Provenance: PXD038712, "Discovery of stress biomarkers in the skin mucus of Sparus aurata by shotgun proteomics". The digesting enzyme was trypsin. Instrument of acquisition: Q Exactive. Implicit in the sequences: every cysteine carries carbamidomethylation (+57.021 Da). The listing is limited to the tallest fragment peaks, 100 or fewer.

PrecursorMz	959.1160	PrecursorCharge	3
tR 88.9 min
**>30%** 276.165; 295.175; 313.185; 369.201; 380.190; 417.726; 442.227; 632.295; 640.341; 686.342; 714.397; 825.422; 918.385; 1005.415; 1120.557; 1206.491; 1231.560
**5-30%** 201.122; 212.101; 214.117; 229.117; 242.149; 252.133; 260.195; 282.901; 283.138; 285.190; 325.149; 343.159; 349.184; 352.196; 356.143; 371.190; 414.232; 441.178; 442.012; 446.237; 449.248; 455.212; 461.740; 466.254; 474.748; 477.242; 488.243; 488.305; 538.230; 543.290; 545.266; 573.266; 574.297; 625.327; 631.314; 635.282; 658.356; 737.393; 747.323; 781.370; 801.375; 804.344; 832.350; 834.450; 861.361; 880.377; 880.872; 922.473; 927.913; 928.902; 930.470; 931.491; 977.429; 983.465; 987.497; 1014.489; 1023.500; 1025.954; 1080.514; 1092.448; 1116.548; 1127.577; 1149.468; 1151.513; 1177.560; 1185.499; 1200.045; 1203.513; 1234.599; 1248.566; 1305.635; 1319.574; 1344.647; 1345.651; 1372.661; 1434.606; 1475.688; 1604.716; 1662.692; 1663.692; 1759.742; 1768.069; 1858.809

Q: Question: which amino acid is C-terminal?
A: It is arginine (R).

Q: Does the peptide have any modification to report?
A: Negative.

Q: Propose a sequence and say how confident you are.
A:
1) GGAPPPPPPGPPPPPMDLGGSSGGGDSGPDTR	very high, 99%

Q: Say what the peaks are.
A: 252.133 [internal PPG]; 276.165 [y2]; 283.138 [b4]; 343.159 [internal DLGG]; 349.184 [internal PPPG]; 352.196 [a5]; 380.190 [b5]; 441.178 [internal PPMD]; 446.237 [internal PPPPG]; 449.248 [a6]; 477.242 [b6]; 488.243 [y4]; 538.230 [internal PPPMD]; 543.290 [internal PPPPPG]; 545.266 [y5]; 574.297 [b7]; 632.295 [y6]; 635.282 [internal PPPPMD]; 747.323 [y7]; 804.344 [y8]; 825.422 [b10]; 861.361 [y9]; 880.377 [y19^2]; 880.872 [y19^2+i]; 918.385 [y10]; 922.473 [b11]; 928.902 [y20^2]; 977.429 [y21^2]; 1005.415 [y11]; 1025.954 [y22^2]; 1092.448 [y12]; 1149.468 [y13]; 1151.513 [y25^2]; 1200.045 [y26^2]; 1206.491 [y14]; 1248.566 [y27^2]; 1319.574 [y15]; 1434.606 [y16]; 1662.692 [y18]; 1663.692 [y18+i]; 1759.742 [y19]

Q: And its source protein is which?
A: Adenylyl cyclase-associated protein (CAP1, A0A671U7N5), residues 226 to 257.

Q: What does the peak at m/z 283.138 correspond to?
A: The peak at m/z 283.138 belongs to b4, i.e. the first 4 residues (GGAP), charge 1+.

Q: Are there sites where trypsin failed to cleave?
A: No.